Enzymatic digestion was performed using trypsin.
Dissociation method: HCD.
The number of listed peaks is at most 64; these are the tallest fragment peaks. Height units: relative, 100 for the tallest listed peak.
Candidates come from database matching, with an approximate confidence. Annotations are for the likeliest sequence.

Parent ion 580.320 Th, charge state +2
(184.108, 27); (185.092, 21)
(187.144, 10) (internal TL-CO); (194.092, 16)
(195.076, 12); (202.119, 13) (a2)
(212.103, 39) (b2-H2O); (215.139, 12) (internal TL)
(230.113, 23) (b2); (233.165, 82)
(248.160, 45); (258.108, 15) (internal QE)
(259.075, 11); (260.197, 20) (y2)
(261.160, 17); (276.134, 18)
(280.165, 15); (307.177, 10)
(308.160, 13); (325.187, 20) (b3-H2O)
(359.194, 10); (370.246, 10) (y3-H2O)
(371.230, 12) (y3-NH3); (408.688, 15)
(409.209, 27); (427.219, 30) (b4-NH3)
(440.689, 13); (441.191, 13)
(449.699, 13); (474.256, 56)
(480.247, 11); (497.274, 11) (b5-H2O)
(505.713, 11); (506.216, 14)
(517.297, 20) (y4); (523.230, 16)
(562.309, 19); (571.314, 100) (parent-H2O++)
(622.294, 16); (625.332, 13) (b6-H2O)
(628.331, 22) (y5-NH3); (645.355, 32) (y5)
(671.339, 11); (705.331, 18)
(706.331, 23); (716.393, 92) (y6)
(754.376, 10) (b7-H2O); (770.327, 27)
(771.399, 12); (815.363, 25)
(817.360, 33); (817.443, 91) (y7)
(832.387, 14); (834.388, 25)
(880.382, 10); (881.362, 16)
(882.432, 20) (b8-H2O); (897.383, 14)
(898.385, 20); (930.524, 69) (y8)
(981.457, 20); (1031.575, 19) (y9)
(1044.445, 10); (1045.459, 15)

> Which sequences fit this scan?
QTLTAQEQLK (0.99)

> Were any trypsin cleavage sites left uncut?
Missed sites: 0.